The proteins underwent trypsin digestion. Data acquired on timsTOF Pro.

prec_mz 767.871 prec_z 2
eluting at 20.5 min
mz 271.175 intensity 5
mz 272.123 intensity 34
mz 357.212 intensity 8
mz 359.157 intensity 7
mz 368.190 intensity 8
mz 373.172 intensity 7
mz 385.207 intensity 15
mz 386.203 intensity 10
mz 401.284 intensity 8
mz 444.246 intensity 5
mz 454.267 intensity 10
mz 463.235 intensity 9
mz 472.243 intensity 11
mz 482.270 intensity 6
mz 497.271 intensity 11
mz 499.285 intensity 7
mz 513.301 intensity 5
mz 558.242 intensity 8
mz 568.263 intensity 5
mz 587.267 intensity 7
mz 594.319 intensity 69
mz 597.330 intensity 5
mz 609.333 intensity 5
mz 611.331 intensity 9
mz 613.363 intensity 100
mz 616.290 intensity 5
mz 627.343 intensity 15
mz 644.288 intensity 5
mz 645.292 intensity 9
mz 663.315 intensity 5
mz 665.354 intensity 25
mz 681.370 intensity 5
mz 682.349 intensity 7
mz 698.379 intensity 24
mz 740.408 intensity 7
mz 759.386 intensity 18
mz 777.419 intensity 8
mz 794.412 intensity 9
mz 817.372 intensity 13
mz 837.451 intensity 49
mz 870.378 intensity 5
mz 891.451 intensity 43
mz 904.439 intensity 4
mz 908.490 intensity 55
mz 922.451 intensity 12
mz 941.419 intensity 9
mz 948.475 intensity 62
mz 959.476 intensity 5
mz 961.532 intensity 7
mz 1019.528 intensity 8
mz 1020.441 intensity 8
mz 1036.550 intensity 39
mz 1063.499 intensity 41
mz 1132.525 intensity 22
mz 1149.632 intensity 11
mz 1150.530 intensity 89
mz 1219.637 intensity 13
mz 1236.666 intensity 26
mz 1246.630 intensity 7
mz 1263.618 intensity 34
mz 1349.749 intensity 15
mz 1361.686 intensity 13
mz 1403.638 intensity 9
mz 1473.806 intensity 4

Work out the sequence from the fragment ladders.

Converting the precursor at m/z 767.871 (2+) to neutral mass gives 1533.727 Da.

We read the y series from the C-terminus, starting from water plus a proton (19.018):
y 497.271: +478.253 = a gap that this step does not resolve
y 594.319: +97.048 = P
y 665.354: +71.035 = A
y 794.412: +129.058 = E
y 891.451: +97.039 = P
y 948.475: +57.024 = G
y 1063.499: +115.024 = D
y 1150.530: +87.031 = S
y 1263.618: +113.088 = L/I
Last y ion to MH+: 271.12 = tentatively D + R, order unknown

b series, read from the N-terminus, starting from a proton (1.007):
b 272.123: +271.116 = tentatively D + R, order unknown
b 385.207: +113.084 = L/I
b 472.243: +87.036 = S
b 587.267: +115.024 = D
b 644.288: +57.021 = G
b 870.378: +226.090 = tentatively E + P, order unknown
b 941.419: +71.041 = A
b 1403.638: +462.219 = a gap that this step does not resolve
(MH+ - H2O) less the final b ion: 113.09 = L/I

Across the two ladders, b 1403.638 to the complement of y 497.271: 365.17 = a gap that this step does not resolve

Putting the steps together: [gap 271.116]LSDGPEAP[gap 365.17]L. This is not a full sequence. L stands for leucine or isoleucine, which have the same mass.

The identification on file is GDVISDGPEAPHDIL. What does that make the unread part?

271.116 = GDV (calculated 271.117)
365.17 = HDI (calculated 365.170)
The peptide's calculated mass is 1533.731 Da.

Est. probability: 99%
Matched peaks: b3 272.123, a4 357.212, ISDG internal 373.172, b4 385.207, a5 444.246, b5 472.243, y4 497.271, b6 587.267, y5 594.319, a7 616.290, b7 644.288, y6 665.354, y7 794.412, b9 870.378, y8 891.451, b10 941.419, y9 948.475, y10 1063.499, y11-H2O 1132.525, y11 1150.530, y12 1263.618, b14 1403.638